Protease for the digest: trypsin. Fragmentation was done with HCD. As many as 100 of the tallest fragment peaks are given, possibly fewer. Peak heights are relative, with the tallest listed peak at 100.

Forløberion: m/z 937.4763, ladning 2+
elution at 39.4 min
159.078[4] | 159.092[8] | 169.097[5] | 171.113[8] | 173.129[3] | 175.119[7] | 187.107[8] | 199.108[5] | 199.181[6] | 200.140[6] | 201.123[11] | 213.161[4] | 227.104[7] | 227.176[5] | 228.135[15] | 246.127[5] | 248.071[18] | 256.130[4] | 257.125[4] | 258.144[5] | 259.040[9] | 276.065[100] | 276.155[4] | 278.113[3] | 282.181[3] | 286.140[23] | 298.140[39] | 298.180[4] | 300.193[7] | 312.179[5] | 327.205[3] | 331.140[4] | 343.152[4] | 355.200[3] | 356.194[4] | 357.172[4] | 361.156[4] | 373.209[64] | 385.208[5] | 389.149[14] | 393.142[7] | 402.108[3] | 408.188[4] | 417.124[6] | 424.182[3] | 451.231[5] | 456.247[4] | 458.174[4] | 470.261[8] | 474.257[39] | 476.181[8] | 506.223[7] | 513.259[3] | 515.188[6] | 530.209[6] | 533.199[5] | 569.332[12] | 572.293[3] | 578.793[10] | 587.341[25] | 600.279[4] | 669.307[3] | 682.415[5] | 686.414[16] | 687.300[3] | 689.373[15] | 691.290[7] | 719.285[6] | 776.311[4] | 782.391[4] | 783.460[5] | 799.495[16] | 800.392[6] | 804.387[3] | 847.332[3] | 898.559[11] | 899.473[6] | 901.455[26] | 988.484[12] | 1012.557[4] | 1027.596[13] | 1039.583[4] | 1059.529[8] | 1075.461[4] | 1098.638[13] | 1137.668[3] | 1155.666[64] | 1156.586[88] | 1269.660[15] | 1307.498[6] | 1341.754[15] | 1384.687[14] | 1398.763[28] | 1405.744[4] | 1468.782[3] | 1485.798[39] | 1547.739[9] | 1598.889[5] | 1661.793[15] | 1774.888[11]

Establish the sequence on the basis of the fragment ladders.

The 2+ precursor at m/z 937.4763 corresponds to a neutral mass of 1872.938 Da.

y ions in order from the C-terminus, measured from water plus a proton (19.018):
y2 276.155: +257.137 = perhaps E + K, or R + T (order unknown)
y3 373.209: +97.054 = P
y4 474.257: +101.048 = T
y5 587.341: +113.084 = L/I
y6 686.414: +99.073 = V
y7 799.495: +113.081 = L/I
y8 898.559: +99.064 = V
y9 1027.596: +129.037 = E
y10 1098.638: +71.042 = A
y11 1155.666: +57.028 = G
y12 1341.754: +186.088 = W
y13 1398.763: +57.009 = G
y14 1485.798: +87.035 = S
y15 1598.889: +113.091 = L/I
Whole peptide (MH+) minus the last y ion: 275.06 = perhaps C(+57.02) + D (order unknown)

Stepping through the b ions from the N-terminus, beginning from a proton (1.007):
b2 276.065: +275.058 = perhaps C(+57.02) + D (order unknown)
b3 389.149: +113.084 = L/I
b4 476.181: +87.032 = S
b5 533.199: +57.018 = G
b6 719.285: +186.086 = W
b7 776.311: +57.026 = G
b8 847.332: +71.021 = A
b10 1075.461: +228.129 = perhaps D + L/I, or E + V (order unknown)

The steps fix [275.058 Da]LSGWGAEVLVLTP[257.137 Da], where a mass stands for residues that they leave open. L is written for L/I.

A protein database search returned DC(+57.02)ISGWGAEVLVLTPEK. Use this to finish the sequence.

275.058 = DC(+57.02) (calculated 275.058)
257.137 = EK (calculated 257.138)
Peptide mass: 1872.929 Da (calculated).

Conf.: 0.99
What each peak is: {"276.155": "y2", "373.209": "y3", "474.257": "y4", "587.341": "y5", "686.414": "y6", "799.495": "y7", "898.559": "y8", "1027.596": "y9", "1098.638": "y10", "1155.666": "y11", "1341.754": "y12", "1398.763": "y13", "1485.798": "y14", "1598.889": "y15", "276.065": "b2", "389.149": "b3", "476.181": "b4", "533.199": "b5", "719.285": "b6", "776.311": "b7", "847.332": "b8", "1075.461": "b10", "258.144": "y2-H2O", "355.200": "y3-H2O", "456.247": "y4-H2O", "569.332": "y5-H2O", "1137.668": "y11-H2O", "1468.782": "y14-NH3", "458.174": "b4-H2O", "515.188": "b5-H2O", "248.071": "a2", "361.156": "a3", "691.290": "a6", "171.113": "TP-CO internal", "173.129": "IS-CO internal", "199.108": "TP internal", "201.123": "IS internal", "213.161": "VL internal", "227.104": "PE internal", "331.140": "SGW internal", "159.092": "immonium W"}